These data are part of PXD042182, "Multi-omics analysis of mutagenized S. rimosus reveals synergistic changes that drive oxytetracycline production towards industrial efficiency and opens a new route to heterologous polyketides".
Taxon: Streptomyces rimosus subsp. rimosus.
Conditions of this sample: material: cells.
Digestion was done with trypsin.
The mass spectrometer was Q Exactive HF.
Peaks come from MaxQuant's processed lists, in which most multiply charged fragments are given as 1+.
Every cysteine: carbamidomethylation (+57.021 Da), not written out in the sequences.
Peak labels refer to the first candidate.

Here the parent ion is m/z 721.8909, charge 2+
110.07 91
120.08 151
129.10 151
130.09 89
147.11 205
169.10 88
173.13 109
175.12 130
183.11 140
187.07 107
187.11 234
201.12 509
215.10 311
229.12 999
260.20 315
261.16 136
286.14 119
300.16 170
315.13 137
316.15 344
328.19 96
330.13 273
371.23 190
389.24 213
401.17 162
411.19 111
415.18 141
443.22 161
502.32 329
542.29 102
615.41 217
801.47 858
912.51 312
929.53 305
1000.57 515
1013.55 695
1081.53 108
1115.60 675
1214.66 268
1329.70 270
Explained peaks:
129.10  y1-18
130.09  y1-17
147.11  y1
187.07  internal-DA
187.11  internal-DV-28
201.12  a2
215.10  internal-DV
229.12  b2
260.20  y2
286.14  internal-VDA
300.16  internal-GEI
315.13  internal-DAQ
328.19  b3
330.13  internal-DVD
371.23  y3-18
389.24  y3
401.17  internal-DVDA
443.22  b4
502.32  y4
615.41  y5
801.47  y7
912.51  y8-17
929.53  y8
1000.57  y9
1115.60  y10
1214.66  y11
1329.70  y12
Sequence: IDVDAQGEILELK (99%)
Chemical formula: C63H107N15O23; Monoisotopic mass: 1441.7664 Da; Error: +0.6 ppm; Intensity explained: 78%; Protein's organism: Streptomyces rimosus; Neutral mass: 1441.767 Da; Residues the ladder does not order: G7-E8